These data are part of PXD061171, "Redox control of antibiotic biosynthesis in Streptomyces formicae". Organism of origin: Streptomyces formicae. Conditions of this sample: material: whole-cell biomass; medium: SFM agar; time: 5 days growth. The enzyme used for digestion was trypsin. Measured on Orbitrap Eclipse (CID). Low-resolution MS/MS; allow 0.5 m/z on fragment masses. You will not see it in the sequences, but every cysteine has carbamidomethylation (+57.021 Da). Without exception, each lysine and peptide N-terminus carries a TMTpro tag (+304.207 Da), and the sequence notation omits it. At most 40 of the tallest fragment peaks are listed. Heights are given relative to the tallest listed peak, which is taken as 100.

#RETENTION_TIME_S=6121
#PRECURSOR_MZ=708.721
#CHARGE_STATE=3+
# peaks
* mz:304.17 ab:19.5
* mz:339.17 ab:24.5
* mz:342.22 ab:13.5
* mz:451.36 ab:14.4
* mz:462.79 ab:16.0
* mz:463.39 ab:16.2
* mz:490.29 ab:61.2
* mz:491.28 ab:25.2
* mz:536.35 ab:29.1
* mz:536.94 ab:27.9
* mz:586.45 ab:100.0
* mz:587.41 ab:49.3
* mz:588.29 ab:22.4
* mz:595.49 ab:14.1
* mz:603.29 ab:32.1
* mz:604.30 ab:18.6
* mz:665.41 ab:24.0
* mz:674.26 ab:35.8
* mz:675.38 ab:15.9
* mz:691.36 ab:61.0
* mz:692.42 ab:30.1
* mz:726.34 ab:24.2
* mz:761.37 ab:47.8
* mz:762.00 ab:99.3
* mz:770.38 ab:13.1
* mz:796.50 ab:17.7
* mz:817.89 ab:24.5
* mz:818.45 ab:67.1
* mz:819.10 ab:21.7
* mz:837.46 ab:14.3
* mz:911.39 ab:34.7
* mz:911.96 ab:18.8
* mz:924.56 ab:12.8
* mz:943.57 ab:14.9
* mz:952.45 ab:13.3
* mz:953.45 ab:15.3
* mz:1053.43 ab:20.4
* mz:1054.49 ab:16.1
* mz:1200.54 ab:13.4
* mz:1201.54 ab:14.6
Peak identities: y2 = 304.17, b4 2+ = 342.22, b6 2+ = 462.79, y3 = 490.29, y3 isotope = 491.28, b7 2+ = 536.35, b3 = 586.45, b3 isotope = 587.41, y4 = 603.29, b4-H2O = 665.41, y5 = 674.26, y5 isotope = 675.38, b10 2+ = 726.34, b11 2+ = 761.37, y12 2+ = 770.38, b5 = 796.50, b12 2+ = 818.45, y6 = 837.46, b13 2+ = 911.39, b6 = 924.56, y7 = 952.45, y8 = 1053.43, y8 isotope = 1054.49, y9 = 1200.54
Candidates: {"APLPLQFTDYALWER": 0.99}
Formula: C95[13C]7H151N21[15N]2O26 | Share of listed intensity explained: 62% | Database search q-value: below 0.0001 | Source protein: Siderophore biosynthesis non-ribosomal peptide synthetase modules, Bacillibactin synthetase component F (KY5_7451, A0A291QL86) | Protein's organism: Streptomyces formicae | Precursor neutral mass: 2123.141 Da | Stretches of unproven order: A1-L3, E14-R15